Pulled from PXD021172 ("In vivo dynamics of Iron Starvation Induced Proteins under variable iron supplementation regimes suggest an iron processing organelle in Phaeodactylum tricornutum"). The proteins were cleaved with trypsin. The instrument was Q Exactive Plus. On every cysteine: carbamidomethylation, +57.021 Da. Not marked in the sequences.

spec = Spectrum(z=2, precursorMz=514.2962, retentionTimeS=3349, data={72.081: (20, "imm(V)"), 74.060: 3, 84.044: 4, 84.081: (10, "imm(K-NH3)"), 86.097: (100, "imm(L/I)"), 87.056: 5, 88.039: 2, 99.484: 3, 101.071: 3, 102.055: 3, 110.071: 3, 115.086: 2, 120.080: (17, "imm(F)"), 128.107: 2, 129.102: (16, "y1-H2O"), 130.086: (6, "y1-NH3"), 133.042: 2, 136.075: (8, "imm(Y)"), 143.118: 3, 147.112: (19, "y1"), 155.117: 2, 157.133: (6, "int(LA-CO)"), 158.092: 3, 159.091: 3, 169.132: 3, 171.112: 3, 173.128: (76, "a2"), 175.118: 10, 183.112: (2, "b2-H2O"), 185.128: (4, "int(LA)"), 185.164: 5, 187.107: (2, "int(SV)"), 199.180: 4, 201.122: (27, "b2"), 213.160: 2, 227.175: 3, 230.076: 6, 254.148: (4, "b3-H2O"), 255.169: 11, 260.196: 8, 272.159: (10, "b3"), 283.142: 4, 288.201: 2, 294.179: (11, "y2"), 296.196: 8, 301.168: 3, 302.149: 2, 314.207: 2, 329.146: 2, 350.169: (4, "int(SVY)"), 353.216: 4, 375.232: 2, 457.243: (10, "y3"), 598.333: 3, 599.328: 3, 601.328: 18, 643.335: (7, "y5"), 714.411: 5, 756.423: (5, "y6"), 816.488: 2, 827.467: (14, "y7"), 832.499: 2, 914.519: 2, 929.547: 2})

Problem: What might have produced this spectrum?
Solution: SLALSVYFK
Match confidence: secure

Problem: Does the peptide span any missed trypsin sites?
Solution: No.

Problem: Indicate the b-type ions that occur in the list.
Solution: b2 and b3.

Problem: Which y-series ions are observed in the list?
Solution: y1, y2, y3, y5, y6 and y7.

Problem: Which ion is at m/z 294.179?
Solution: It is y2 at m/z 294.179: the last 2 residues (FK), charge 1+.